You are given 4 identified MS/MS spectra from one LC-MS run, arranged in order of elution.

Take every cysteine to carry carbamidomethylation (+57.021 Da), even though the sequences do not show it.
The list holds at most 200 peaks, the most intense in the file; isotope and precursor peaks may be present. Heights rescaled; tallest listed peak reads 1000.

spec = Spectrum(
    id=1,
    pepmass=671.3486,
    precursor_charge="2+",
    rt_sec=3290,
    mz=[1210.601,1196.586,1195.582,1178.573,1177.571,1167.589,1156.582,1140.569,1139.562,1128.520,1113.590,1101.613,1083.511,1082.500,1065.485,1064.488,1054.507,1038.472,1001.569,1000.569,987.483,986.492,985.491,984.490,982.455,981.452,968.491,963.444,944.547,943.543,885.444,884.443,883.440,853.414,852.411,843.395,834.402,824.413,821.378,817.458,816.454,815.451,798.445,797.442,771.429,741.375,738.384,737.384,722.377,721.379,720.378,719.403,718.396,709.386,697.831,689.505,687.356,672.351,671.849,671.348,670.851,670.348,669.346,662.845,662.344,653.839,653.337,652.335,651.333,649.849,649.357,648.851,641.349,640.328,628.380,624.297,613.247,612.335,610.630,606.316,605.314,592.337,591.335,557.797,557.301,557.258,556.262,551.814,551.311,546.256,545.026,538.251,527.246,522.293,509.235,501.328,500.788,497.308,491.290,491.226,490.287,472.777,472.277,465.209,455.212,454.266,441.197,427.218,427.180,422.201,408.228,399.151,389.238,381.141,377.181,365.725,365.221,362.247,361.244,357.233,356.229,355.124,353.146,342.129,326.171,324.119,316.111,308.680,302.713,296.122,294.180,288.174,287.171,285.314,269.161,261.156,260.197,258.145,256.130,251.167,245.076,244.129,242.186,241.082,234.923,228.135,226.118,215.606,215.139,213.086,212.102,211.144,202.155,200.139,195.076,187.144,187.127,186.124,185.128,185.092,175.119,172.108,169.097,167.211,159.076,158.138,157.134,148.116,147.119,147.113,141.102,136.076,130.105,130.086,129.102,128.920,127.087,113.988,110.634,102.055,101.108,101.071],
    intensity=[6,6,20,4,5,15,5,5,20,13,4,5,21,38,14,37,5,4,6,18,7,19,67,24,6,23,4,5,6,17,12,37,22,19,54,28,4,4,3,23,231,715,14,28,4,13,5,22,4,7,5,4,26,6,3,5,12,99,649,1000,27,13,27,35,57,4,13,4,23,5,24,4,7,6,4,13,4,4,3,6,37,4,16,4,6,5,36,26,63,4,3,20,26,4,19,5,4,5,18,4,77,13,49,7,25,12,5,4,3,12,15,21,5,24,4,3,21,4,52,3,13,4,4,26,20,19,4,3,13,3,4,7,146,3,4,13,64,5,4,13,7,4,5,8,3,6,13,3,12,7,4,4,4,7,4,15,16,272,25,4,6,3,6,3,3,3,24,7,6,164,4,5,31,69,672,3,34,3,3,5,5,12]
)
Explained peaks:
- immonium Q, 101.071
- immonium K, 101.108
- immonium E, 102.055
- y1-H2O, 129.102
- y1-NH3, 130.086
- y1-H2O isotope, 130.105
- y1, 147.113
- y1 isotope, 148.116
- TG internal, 159.076
- GK internal, 186.124
- GK internal isotope, 187.127
- TL-CO internal, 187.144
- PL internal, 211.144
- a2, 213.086
- TL internal, 215.139
- b2, 241.082
- y2-H2O, 242.186
- DE internal, 245.076
- y2, 260.197
- TGK-H2O internal, 269.161
- TGK internal, 287.171
- TGK internal isotope, 288.174
- b3-H2O, 324.119
- PLD internal, 326.171
- b3, 342.129
- y3, 361.244
- y3 isotope, 362.247
- b4-H2O, 381.141
- b4, 399.151
- y7++, 408.228
- KPLD internal, 454.266
- PLDE internal, 455.212
- y8++, 472.277
- y8++ isotope, 472.777
- y4, 490.287
- b9++, 491.226
- y4 isotope, 491.290
- y9++, 500.788
- b5-H2O, 509.235
- b5, 527.246
- y10++, 551.311
- y10++ isotope, 551.814
- PLDET internal, 556.262
- y5, 605.314
- y5 isotope, 606.316
- b6, 624.297
- prec-H2O++, 662.344
- prec-H2O++ isotope, 662.845
- PLDETL internal, 669.346
- PLDETL internal isotope, 670.348
- prec++, 671.348
- prec++ isotope, 671.849
- prec++ 2nd isotope, 672.351
- a7, 709.386
- y6, 718.396
- y6 isotope, 719.403
- b7, 737.384
- b7 isotope, 738.384
- y7-H2O, 797.442
- y7-H2O isotope, 798.445
- y7, 815.451
- y7 isotope, 816.454
- y7 2nd isotope, 817.458
- a8, 824.413
- b8-H2O, 834.402
- b8, 852.411
- b8 isotope, 853.414
- y8, 943.543
- y8 isotope, 944.547
- b9-H2O, 963.444
- b9, 981.452
- b9 isotope, 982.455
- y9, 1000.569
- y9 isotope, 1001.569
- a10, 1054.507
- b10-H2O, 1064.488
- b10-H2O isotope, 1065.485
- b10, 1082.500
- b10 isotope, 1083.511
- y10, 1101.613
- a11, 1167.589
- b11-H2O, 1177.571
- b11-H2O isotope, 1178.573
- b11, 1195.582
- b11 isotope, 1196.586
Top hit: [Gln->pyro-Glu]-QETGKPLDETLK
Match confidence: confident, 99%
Calculated mass: 1340.6824 Da; Mass error: +0.2 ppm

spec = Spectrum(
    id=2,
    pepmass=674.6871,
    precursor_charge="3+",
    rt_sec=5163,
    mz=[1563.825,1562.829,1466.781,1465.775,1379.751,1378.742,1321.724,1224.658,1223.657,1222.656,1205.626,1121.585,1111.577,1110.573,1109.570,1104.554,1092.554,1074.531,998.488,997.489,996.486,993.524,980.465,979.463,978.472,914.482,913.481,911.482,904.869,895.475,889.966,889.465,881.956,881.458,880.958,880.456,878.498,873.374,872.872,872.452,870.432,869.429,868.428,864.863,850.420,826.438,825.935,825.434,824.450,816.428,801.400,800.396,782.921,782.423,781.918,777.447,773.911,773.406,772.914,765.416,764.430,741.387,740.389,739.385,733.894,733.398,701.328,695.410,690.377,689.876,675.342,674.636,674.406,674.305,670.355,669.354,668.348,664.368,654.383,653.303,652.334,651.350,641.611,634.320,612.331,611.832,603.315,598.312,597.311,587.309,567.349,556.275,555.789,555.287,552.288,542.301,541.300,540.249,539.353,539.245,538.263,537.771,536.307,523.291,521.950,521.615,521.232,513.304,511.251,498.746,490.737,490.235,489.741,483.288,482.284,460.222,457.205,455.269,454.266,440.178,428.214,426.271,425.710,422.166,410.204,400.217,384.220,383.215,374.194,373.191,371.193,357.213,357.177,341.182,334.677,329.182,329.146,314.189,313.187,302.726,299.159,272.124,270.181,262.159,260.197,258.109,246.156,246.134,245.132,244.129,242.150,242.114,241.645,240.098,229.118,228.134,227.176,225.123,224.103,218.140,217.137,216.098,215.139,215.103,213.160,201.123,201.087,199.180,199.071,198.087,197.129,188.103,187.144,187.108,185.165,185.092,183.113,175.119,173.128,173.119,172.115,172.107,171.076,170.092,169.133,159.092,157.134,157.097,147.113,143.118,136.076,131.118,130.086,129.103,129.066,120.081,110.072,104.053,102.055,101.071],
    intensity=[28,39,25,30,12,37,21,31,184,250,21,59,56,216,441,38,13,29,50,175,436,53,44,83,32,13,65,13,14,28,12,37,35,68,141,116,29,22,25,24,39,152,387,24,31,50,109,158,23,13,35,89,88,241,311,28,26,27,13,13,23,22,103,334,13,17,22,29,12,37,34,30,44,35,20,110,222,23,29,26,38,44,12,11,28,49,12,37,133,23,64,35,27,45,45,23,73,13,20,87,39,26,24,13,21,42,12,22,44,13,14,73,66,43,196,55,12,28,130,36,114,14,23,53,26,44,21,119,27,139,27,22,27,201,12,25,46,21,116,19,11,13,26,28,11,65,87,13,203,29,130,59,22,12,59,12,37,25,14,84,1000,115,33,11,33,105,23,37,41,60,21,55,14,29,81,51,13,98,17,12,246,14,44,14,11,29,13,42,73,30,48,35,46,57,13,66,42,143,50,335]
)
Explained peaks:
- immonium Q, 101.071
- immonium E, 102.055
- immonium M, 104.053
- immonium H, 110.072
- GV-CO internal, 129.103
- GV internal, 157.097
- y1, 175.119
- SP internal, 185.092
- VI-CO internal, 185.165
- DV-CO internal, 187.108
- QS-CO internal, 188.103
- QS-H2O internal, 198.087
- IL-CO internal, 199.180
- EA internal, 201.087
- VI internal, 213.160
- DV internal, 215.103
- QS internal, 216.098
- a2, 217.137
- a2 isotope, 218.140
- PSG-H2O internal, 224.103
- IL internal, 227.176
- QE-H2O internal, 240.098
- y4++, 241.645
- PSG internal, 242.114
- IQ internal, 242.150
- SGV internal, 244.129
- b2, 245.132
- b2 isotope, 246.134
- y2, 246.156
- QE internal, 258.109
- GVI internal, 270.181
- SPS internal, 272.124
- y5++, 299.159
- QEA internal, 329.146
- IQS internal, 329.182
- y6++, 334.677
- PSGV internal, 341.182
- AADV internal, 357.177
- SGVI internal, 357.213
- LQE internal, 371.193
- b3, 373.191
- b3 isotope, 374.194
- y3, 383.215
- y3 isotope, 384.220
- y8-H2O++, 425.710
- PSGVI internal, 454.266
- PSGVI internal isotope, 455.269
- b4, 460.222
- y4, 482.284
- y4 isotope, 483.288
- y9-H2O++, 489.741
- y9-NH3++, 490.235
- y9-NH3++ isotope, 490.737
- y9++, 498.746
- y10++, 555.287
- y10++ isotope, 555.789
- PSGVIL internal, 567.349
- y5, 597.311
- y5 isotope, 598.312
- y11-NH3++, 603.315
- y11++, 611.832
- y11++ isotope, 612.331
- y6, 668.348
- y6 isotope, 669.354
- y6 2nd isotope, 670.355
- y13++, 689.876
- y13++ isotope, 690.377
- b7, 701.328
- y14++, 733.398
- y14++ isotope, 733.894
- y7, 739.385
- y7 isotope, 740.389
- y7 2nd isotope, 741.387
- y15-H2O++, 772.914
- y15-NH3++, 773.406
- y15-NH3++ isotope, 773.911
- y15++, 781.918
- y15++ isotope, 782.423
- y15++ 2nd isotope, 782.921
- b8, 800.396
- b8 isotope, 801.400
- y16-H2O++, 816.428
- y16++, 825.434
- y16++ isotope, 825.935
- y16++ 2nd isotope, 826.438
- y8-H2O, 850.420
- y8, 868.428
- y8 isotope, 869.429
- y8 2nd isotope, 870.432
- y17-H2O++, 880.456
- y17-NH3++, 880.958
- y17-NH3++ isotope, 881.458
- y17-NH3++ 2nd isotope, 881.956
- y17++, 889.465
- y17++ isotope, 889.966
- b9-H2O, 895.475
- b9, 913.481
- b9 isotope, 914.482
- y9-H2O, 978.472
- y9-NH3, 979.463
- y9-NH3 isotope, 980.465
- y9, 996.486
- y9 isotope, 997.489
- y9 2nd isotope, 998.488
- y10-NH3, 1092.554
- y10, 1109.570
- y10 isotope, 1110.573
- y10 2nd isotope, 1111.577
- y11-NH3, 1205.626
- y11, 1222.656
- y11 isotope, 1223.657
- y11 2nd isotope, 1224.658
- y12, 1321.724
- y13, 1378.742
- y13 isotope, 1379.751
- y14, 1465.775
- y14 isotope, 1466.781
- y15, 1562.829
- y15 isotope, 1563.825
Top hit: MIQSPSGVILQEAADVHAR
Match confidence: confident, 99%
Calculated mass: 2021.0364 Da; Mass error: +1.5 ppm

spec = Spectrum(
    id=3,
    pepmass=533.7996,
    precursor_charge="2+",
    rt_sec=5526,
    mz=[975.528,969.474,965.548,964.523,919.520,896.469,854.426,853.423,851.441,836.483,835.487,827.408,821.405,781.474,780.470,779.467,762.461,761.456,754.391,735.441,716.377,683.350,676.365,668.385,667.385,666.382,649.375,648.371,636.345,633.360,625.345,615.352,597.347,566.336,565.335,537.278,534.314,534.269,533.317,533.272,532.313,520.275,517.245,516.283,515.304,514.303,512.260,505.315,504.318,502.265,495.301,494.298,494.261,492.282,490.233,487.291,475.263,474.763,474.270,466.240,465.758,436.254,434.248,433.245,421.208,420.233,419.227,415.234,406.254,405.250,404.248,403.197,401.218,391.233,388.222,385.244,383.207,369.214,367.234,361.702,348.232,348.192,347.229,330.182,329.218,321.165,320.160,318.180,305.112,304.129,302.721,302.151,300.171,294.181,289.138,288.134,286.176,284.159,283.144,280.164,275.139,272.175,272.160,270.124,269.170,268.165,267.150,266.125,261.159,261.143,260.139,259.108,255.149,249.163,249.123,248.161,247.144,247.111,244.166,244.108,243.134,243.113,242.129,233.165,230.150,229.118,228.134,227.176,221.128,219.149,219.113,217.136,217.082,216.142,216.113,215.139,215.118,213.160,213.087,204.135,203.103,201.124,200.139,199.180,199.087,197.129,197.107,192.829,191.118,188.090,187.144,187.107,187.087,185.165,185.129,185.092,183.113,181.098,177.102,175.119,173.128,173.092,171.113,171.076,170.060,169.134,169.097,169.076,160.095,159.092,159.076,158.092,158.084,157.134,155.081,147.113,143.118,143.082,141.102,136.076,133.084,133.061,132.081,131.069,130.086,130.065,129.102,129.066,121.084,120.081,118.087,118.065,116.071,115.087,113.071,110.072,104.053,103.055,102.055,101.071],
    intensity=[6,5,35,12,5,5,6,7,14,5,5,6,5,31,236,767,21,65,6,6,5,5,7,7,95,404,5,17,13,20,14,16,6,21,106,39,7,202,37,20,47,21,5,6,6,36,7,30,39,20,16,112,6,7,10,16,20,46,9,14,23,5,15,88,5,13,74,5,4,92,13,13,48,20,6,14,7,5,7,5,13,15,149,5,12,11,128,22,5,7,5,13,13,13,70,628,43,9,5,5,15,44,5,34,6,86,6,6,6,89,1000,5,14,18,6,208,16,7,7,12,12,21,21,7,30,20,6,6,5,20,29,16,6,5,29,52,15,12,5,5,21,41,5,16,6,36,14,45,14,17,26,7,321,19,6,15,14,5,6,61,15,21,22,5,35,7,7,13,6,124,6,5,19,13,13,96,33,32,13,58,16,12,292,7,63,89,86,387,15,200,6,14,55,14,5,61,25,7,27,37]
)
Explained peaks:
- immonium F, 120.081
- immonium F isotope, 121.084
- y1-H2O, 129.102
- y1-NH3, 130.086
- y1, 147.113
- TA-H2O internal, 155.081
- immonium W, 159.092
- immonium W isotope, 160.095
- TA internal, 173.092
- VT-CO internal, 173.128
- VT-H2O internal, 183.113
- LT-CO internal, 187.144
- AF-CO internal, 191.118
- LT-H2O internal, 197.129
- VT internal, 201.124
- LT internal, 215.139
- LT internal isotope, 216.142
- AF internal, 219.113
- FV-CO internal, 219.149
- y2-H2O, 230.150
- FV internal, 247.144
- y2, 248.161
- y2 isotope, 249.163
- a2, 260.139
- a2 isotope, 261.143
- LTA-H2O internal, 268.165
- LTA-H2O internal isotope, 269.170
- b2-H2O, 270.124
- WL-CO internal, 272.175
- LTA internal, 286.176
- b2, 288.134
- b2 isotope, 289.138
- WL internal, 300.171
- TAF-H2O internal, 302.151
- AFV internal, 318.180
- TAF internal, 320.160
- TAF internal isotope, 321.165
- y3-H2O, 329.218
- FVT-H2O internal, 330.182
- y3, 347.229
- FVT internal, 348.192
- y3 isotope, 348.232
- b3-H2O, 383.207
- b3, 401.218
- TAFV internal, 419.227
- TAFV internal isotope, 420.233
- LTAF internal, 433.245
- LTAF internal isotope, 434.248
- y8-H2O++, 474.270
- y8-NH3++, 474.763
- y8-NH3++ isotope, 475.263
- y4, 494.298
- y4 isotope, 495.301
- b4, 502.265
- y5, 565.335
- y5 isotope, 566.336
- y6-H2O, 648.371
- y6-H2O isotope, 649.375
- y6, 666.382
- y6 isotope, 667.385
- y6 2nd isotope, 668.385
- y7-H2O, 761.456
- y7-H2O isotope, 762.461
- y7, 779.467
- y7 isotope, 780.470
- y7 2nd isotope, 781.474
- y8, 965.548
Top hit: TWLTAFVTK
Match confidence: confident, 99%
Calculated mass: 1065.5859 Da; Mass error: -1.2 ppm

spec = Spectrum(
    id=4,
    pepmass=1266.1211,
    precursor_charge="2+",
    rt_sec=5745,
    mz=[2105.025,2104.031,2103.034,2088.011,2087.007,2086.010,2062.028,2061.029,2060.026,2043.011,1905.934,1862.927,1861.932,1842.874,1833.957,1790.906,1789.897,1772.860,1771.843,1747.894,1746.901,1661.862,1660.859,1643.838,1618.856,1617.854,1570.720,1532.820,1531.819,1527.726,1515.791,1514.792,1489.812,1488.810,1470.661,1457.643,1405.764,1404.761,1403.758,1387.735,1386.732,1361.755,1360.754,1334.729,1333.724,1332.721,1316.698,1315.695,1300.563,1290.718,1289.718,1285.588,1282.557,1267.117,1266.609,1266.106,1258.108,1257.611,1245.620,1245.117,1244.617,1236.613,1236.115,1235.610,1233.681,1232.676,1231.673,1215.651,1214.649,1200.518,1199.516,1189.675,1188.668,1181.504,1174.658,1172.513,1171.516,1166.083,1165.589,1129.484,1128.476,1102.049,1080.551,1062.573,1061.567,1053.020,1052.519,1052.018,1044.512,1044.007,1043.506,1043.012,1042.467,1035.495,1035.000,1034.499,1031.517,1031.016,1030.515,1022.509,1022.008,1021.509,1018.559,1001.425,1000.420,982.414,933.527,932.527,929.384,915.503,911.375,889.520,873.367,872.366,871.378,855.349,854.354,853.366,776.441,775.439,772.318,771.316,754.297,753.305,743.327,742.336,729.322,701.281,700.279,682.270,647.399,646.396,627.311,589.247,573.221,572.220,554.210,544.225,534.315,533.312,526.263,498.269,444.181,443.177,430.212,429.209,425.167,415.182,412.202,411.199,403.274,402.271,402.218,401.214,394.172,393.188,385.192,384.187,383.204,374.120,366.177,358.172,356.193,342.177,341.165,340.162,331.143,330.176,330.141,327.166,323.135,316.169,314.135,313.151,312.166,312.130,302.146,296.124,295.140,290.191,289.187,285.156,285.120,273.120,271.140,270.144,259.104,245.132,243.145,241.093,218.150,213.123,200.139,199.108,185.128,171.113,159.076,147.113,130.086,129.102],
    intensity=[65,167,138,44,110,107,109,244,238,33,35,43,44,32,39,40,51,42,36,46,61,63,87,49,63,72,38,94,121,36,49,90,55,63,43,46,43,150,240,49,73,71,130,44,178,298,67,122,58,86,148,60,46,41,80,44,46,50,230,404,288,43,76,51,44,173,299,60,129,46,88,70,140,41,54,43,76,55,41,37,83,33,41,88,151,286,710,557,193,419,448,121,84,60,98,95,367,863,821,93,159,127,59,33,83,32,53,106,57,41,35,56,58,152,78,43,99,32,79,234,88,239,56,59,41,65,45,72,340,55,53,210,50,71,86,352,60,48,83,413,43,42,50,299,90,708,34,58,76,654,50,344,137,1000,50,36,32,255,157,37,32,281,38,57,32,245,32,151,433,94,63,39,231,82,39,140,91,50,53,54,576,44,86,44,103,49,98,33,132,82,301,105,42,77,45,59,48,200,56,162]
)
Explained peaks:
- y1-H2O, 129.102
- y1-NH3, 130.086
- y1, 147.113
- b2, 159.076
- GL internal, 171.113
- LA internal, 185.128
- PT internal, 199.108
- y2-H2O, 200.139
- y2, 218.150
- IM internal, 245.132
- SGGG internal, 259.104
- GGGV internal, 271.140
- b4, 273.120
- y3, 289.187
- y3 isotope, 290.191
- PTD-H2O internal, 296.124
- a5, 302.146
- b5-H2O, 312.130
- PTD internal, 314.135
- MLA internal, 316.169
- b5, 330.141
- b5 isotope, 331.143
- QATG internal, 358.172
- DEE internal, 374.120
- a6, 401.214
- a6 isotope, 402.218
- y4, 402.271
- y4 isotope, 403.274
- b6-H2O, 411.199
- b6-H2O isotope, 412.202
- b6, 429.209
- b6 isotope, 430.212
- PTDE internal, 443.177
- PTDE internal isotope, 444.181
- a7, 498.269
- b7, 526.263
- y5, 533.312
- y5 isotope, 534.315
- PTDEE internal, 572.220
- PTDEE internal isotope, 573.221
- b8, 627.311
- y6, 646.396
- y6 isotope, 647.399
- PTDEEQ internal, 700.279
- PTDEEQ internal isotope, 701.281
- b9, 742.336
- y7, 775.439
- y7 isotope, 776.441
- b10-H2O, 853.366
- b10, 871.378
- y8-NH3, 915.503
- y8, 932.527
- y8 isotope, 933.527
- b11-H2O, 982.414
- b11, 1000.420
- b11 isotope, 1001.425
- y19-H2O++, 1043.012
- y19-NH3++, 1043.506
- y19-NH3++ isotope, 1044.007
- y19-NH3++ 2nd isotope, 1044.512
- y19++, 1052.018
- y19++ isotope, 1052.519
- y19++ 2nd isotope, 1053.020
- y9, 1061.567
- y9 isotope, 1062.573
- b12, 1128.476
- b12 isotope, 1129.484
- a13, 1171.516
- a13 isotope, 1172.513
- y10, 1174.658
- b13-H2O, 1181.504
- b13, 1199.516
- b13 isotope, 1200.518
- y11-NH3, 1214.649
- y11-NH3 isotope, 1215.651
- y11, 1231.673
- y11 isotope, 1232.676
- y11 2nd isotope, 1233.681
- prec-NH3++, 1257.611
- prec-NH3++ isotope, 1258.108
- b14-H2O, 1282.557
- b14, 1300.563
- y12-NH3, 1315.695
- y12-NH3 isotope, 1316.698
- y12, 1332.721
- y12 isotope, 1333.724
- y12 2nd isotope, 1334.729
- y13-NH3, 1386.732
- y13-NH3 isotope, 1387.735
- y13, 1403.758
- y13 isotope, 1404.761
- y13 2nd isotope, 1405.764
- b16, 1470.661
- y14-NH3, 1514.792
- y14-NH3 isotope, 1515.791
- y14, 1531.819
- y14 isotope, 1532.820
- y15-NH3, 1643.838
- y15, 1660.859
- y15 isotope, 1661.862
- y16, 1789.897
- y16 isotope, 1790.906
- y19-NH3, 2086.010
- y19-NH3 isotope, 2087.007
- y19-NH3 2nd isotope, 2088.011
- y19, 2103.034
- y19 isotope, 2104.031
- y19 2nd isotope, 2105.025
Top hit: ASGGGVPTDEEQATGLER[Deamidated]EIMLAAK
Match confidence: confident, 99%
Calculated mass: 2530.2221 Da; Mass error: +2.2 ppm

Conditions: Species: Homo sapiens. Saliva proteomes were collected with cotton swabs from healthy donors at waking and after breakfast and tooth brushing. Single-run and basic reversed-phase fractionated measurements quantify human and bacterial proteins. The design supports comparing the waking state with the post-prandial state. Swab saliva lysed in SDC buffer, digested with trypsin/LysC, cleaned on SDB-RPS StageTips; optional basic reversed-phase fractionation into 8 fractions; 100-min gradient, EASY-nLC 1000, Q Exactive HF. Sample conditions: material: saliva; clinical group: healthy; fraction: 6. Fragment ions were generated by HCD.